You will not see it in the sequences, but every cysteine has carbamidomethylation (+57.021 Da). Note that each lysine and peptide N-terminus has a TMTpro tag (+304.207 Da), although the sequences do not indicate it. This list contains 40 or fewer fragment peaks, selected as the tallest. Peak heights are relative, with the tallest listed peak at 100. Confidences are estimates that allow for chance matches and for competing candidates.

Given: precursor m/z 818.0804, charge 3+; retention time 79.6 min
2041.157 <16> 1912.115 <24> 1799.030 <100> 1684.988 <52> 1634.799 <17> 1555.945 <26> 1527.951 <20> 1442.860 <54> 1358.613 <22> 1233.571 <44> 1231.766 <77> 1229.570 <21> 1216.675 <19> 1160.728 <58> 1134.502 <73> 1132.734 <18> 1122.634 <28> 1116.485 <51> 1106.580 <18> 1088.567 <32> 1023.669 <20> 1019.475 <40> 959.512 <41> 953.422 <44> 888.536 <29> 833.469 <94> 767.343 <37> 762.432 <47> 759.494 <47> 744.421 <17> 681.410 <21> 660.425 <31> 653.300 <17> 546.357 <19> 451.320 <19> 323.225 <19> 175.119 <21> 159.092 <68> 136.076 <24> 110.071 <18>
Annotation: 175.119: y(1); 1019.475: y(9); 1134.502: y(10); 1233.571: y(11); 546.357: b(2); 762.432: b(4); 833.469: b(5); 1106.580: b(7); 1116.485: y(10)-H2O; 744.421: b(4)-H2O; 1088.567: b(7)-H2O; 159.092: imm W
Ranking:
1. IQSEAWSLVDSNENSEAIR (0.90)
Mods: only the fixed ones; Chemical formula: C98[13C]7H167N27[15N]2O38; Precursor error: -0.4 ppm; Share of listed intensity explained: 36%; Bonds covered: 8 of 18; Neutral mass: 2451.219 Da

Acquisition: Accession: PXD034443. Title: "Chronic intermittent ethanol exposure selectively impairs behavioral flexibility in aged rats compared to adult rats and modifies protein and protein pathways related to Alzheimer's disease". Taxon: Rattus norvegicus. Recorded for this sample: material: hippocampus; time: young adult (8 weeks old at start); tmt mix: ethanol gavage and water gavage rats; fraction: 18. Digestion was done with trypsin. The instrument in this experiment was Q Exactive HF.